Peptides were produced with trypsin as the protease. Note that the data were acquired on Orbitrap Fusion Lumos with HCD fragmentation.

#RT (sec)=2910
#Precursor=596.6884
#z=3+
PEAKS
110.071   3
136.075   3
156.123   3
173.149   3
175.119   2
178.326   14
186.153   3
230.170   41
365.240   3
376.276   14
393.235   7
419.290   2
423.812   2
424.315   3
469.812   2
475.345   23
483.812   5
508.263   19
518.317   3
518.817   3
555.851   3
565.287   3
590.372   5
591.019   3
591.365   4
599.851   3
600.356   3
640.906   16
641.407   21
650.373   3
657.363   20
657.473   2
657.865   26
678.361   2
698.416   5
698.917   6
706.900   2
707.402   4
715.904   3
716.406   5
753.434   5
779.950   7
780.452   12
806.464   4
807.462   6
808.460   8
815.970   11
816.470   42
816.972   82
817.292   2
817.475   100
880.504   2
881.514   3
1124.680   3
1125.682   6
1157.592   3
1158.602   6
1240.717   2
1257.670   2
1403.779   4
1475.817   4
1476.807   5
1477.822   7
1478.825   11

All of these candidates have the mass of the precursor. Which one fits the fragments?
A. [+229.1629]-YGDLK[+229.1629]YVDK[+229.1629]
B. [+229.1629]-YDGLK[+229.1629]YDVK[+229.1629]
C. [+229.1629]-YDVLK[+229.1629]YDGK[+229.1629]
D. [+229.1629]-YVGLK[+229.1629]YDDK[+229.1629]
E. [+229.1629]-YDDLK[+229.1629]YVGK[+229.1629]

B, i.e. [+229.1629]-YDGLK[+229.1629]YDVK[+229.1629].

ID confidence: 0.99
Matched peaks: {"immonium Y": 136.08, "cleaved tag": 230.17, "a1": 365.24, "y1": 376.28, "b1": 393.24, "y2": 475.35, "b2": 508.26, "b5^2+": 518.32, "b5^2+ M+1": 518.82, "y5^2+": 555.85, "b3": 565.29, "y3": 590.37, "prec-NH3^3+": 591.02, "b6^2+": 599.85, "b6^2+ M+1": 600.36, "y7^2+": 640.91, "y7^2+ M+1": 641.41, "a4": 650.37, "b7^2+": 657.36, "b7^2+ M+1": 657.87, "b4": 678.36, "y8^2+": 698.42, "y8^2+ M+1": 698.92, "b8^2+": 706.90, "b8^2+ M+1": 707.40, "y4": 753.43}